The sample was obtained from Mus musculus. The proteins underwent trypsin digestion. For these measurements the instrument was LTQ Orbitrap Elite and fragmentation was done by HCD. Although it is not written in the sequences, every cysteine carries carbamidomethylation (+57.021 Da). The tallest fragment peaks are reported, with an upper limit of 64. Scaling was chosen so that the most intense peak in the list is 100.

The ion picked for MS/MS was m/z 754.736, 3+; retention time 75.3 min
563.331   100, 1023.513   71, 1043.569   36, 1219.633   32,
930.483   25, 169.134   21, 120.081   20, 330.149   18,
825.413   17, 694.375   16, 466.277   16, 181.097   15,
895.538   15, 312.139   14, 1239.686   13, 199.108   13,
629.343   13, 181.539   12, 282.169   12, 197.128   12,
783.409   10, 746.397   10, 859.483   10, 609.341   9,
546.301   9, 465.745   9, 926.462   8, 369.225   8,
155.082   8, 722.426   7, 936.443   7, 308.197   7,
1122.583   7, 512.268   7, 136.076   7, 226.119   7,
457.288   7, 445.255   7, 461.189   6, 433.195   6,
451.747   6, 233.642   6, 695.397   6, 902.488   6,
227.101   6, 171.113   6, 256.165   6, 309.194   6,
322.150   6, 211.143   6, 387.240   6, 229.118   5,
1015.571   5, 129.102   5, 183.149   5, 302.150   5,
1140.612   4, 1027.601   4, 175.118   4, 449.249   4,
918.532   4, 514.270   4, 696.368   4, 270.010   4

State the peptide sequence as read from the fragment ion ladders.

The uncharged mass of the precursor at m/z 754.736 (3+) is 2261.186 Da.

y series from the C-terminal end, starting value H2O + H+ (19.018):
y1 175.118: +156.100 = R
y3 369.225: +194.107 = possibly P + P
y4 466.277: +97.052 = P
y5 563.331: +97.054 = P
y6 694.375: +131.044 = M
y7 825.413: +131.038 = M
y8 926.462: +101.049 = T
y9 1023.513: +97.051 = P
y10 1122.583: +99.070 = V
y11 1219.633: +97.050 = P
From: last y ion; to: whole peptide (MH+); difference: 1042.56 = residues left unassigned

Reading the b ions from the N-terminus, with a proton (1.007) as the start:
b 322.150: +321.143 = residues left unassigned
b 629.343: +307.193 = residues left unassigned
b 783.409: +154.066 = a mass that would fit G + P
b 930.483: +147.074 = F
b 1043.569: +113.086 = L/I
b 1140.612: +97.043 = P
b 1239.686: +99.074 = V

Sequence with mass gaps: {321.143}{307.193}{154.066}FLPVPTMMPP{194.107}R. I and L are not distinguished.

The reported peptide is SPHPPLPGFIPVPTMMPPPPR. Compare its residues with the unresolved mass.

- SPH: calculated 321.144, observed 321.143
- PPL: calculated 307.190, observed 307.193
- PG: calculated 154.074, observed 154.066
- PP: calculated 194.106, observed 194.107
Whole peptide: calculated 2261.185 Da, measured 2261.186.

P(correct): 99%
Fragment annotation: 563.33 y5, 1023.51 y9, 1043.57 b10, 1219.63 y11, 930.48 b9, 169.13 PV-CO internal, 120.08 imm(F), 330.15 PTM internal, 825.41 y7, 694.38 y6, 466.28 y4, 181.10 PT-H2O internal, 312.14 PTM-H2O internal, 1239.69 b12, 199.11 PT internal, 629.34 b6, 282.17 y5++, 197.13 PV internal, 783.41 b8, 609.34 PPLPGF internal, 546.30 y5-NH3, 465.75 b9++, 926.46 y8, 369.23 y3, 155.08 PG internal, 308.20 PPL internal, 1122.58 y10, 512.27 y9++, 445.26 HPPL internal, 461.19 PTMM internal, 233.64 y4++, 902.49 a9, 171.11 PT-CO internal, 322.15 b3, 211.14 PL internal, 1015.57 a10, 183.15 PL-CO internal, 302.15 PGF internal, 1140.61 b11, 175.12 y1, 449.25 y4-NH3